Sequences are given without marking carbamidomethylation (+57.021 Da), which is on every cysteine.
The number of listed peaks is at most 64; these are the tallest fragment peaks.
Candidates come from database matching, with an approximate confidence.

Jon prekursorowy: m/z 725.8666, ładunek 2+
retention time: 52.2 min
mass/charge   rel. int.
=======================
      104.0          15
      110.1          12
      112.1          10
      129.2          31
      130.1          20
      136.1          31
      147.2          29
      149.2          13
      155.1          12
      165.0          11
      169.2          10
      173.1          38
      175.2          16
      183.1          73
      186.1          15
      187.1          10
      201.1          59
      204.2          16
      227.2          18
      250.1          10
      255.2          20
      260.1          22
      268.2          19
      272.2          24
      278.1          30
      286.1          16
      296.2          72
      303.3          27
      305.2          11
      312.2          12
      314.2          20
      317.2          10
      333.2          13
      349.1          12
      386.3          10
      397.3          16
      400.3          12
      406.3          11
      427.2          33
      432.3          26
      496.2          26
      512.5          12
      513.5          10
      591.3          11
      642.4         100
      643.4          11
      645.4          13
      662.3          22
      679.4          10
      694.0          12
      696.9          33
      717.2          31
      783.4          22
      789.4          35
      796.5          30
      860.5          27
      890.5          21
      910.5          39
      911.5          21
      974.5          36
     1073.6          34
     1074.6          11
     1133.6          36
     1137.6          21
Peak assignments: y1 +K (147.2), y3 +GV (303.3), y4 +E (432.3), y6 +PI (642.4), y7 +M(ox) (789.4), y8 +A (860.5), y9 +N (974.5), y10 +Y (1137.6), b2 +(ac)-AS (201.1), b3 +I (314.2), b5 +YN (591.3), b6 +A (662.3), y1-18 (129.2), b2-18 (183.1), b3-18 (296.2), b6-17 (645.4), a2 (173.1), a3 or y3-17 (286.1), prec-18^2 (717.2), immonium Y (136.1), y6 isotope (643.4)
First choice: (ac)-ASIYNAM(ox)PIEGVK
Match confidence: 0.70
Lower-ranked matches: (ac)-ASIYNAM(ox)PLEGVK, probability 0.15
The sequence fits with Ile and with Leu.
Neutral mass: 1449.719 Da

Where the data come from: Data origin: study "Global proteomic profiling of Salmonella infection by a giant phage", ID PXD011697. Recorded for this sample: organism: Salmonella enterica serovar Typhimurium; material: cells; medium: M9CA medium with glucose. Proteolysis was carried out with trypsin. The data come from Orbitrap Fusion Lumos. Expect fragment mass errors of up to 0.5 m/z.